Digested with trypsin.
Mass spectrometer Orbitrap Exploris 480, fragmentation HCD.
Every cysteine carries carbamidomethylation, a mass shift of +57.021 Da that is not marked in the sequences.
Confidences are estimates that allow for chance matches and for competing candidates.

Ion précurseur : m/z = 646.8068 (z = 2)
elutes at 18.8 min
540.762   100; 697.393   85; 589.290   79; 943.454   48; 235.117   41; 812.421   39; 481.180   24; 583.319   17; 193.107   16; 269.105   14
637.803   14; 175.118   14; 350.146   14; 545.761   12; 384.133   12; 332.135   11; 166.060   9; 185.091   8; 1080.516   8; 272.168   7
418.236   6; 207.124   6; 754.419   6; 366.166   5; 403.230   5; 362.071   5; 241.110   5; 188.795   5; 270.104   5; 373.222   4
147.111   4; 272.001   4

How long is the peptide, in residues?
Number of residues: 11.

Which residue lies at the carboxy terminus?
R (arginine).

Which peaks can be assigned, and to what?
175.118 → y1
272.168 → y2
373.222 → y3
697.393 → y6
812.421 → y7
943.454 → y8
1080.516 → y9
540.762 → y9++
589.290 → y10++
350.146 → b3
481.180 → b4
583.319 → y5-NH3
332.135 → b3-H2O
185.091 → a2
637.803 → precursor-H2O++
207.124 → internal PH-CO
235.117 → internal PH
241.110 → internal HM-CO
269.105 → internal HM
384.133 → internal HMD

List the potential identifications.
DPHMDPVQTPR [very high]

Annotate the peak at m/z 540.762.
m/z 540.762 is y9++: the last 9 residues (HMDPVQTPR), charge 2+.

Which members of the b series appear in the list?
b3 and b4.

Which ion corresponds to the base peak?
mz=540.762; ion=y9++; description=the last 9 residues (HMDPVQTPR), charge 2+

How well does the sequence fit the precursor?
Against the calculated m/z of 646.8062, the error is +0.9 ppm.